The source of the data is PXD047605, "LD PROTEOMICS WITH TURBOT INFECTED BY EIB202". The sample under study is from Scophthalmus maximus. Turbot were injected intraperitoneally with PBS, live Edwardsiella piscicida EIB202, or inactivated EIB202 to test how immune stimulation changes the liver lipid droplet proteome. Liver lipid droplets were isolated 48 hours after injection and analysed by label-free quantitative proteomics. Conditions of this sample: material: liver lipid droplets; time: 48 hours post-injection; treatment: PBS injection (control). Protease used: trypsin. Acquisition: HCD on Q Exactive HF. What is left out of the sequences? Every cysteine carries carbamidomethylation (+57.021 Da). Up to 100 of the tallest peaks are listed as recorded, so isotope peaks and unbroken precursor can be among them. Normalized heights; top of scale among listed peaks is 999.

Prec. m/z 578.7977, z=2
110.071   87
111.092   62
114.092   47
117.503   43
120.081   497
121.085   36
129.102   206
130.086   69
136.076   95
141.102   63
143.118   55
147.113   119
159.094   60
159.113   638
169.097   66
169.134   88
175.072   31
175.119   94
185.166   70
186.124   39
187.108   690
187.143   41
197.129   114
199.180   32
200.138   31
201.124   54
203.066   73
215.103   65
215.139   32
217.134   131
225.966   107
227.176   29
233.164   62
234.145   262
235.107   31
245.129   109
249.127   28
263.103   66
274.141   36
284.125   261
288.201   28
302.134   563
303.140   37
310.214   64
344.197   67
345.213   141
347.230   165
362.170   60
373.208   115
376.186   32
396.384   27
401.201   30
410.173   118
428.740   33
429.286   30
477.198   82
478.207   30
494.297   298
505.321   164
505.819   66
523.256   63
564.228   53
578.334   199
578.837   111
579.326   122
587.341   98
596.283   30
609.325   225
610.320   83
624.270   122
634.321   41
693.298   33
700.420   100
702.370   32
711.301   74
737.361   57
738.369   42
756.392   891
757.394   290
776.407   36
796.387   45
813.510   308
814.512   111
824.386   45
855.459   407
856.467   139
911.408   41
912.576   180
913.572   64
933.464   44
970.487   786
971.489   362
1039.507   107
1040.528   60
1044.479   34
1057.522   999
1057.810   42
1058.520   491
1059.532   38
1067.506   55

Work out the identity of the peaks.
y1 +K at 147.113, y2 +S at 234.145, y3 +L at 347.230, y4 +F at 494.297, y5 +D at 609.325, y6 +F at 756.392, y7 +V at 855.459, y8 +D at 970.487, y9 +S at 1057.522, b2 +VS at 187.108, b3 +D at 302.134, b4 +V at 401.201, y1-H2O at 129.102, y1-NH3 at 130.086, y9-H2O at 1039.507, b2-H2O at 169.097, b3-H2O at 284.125, a2 at 159.113, a3 at 274.141, a4 at 373.208, int SD-CO at 175.072, int LS at 201.124, int SD at 203.066, int DV at 215.103, int FD-CO at 235.107, int FD at 263.103, int DVF at 362.170, int DFL at 376.186, int FDF at 410.173, int DVFD at 477.198, int FDFL at 523.256, imm. F at 120.081, imm. F isotope at 121.085, b3 isotope at 303.140, y6 isotope at 757.394, y7 isotope at 856.467, y8 isotope at 971.489, y9 isotope at 1058.520, y9 2nd isotope at 1059.532

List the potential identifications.
VSDVFDFLSK (high)
Likely also present: FPVLILEPTK, 2+, precursor 578.85. Ions: b2 at 245.129, b3 at 344.197, y3 at 345.213, y5 at 587.341, y6 at 700.420, y7 at 813.510, y8 at 912.576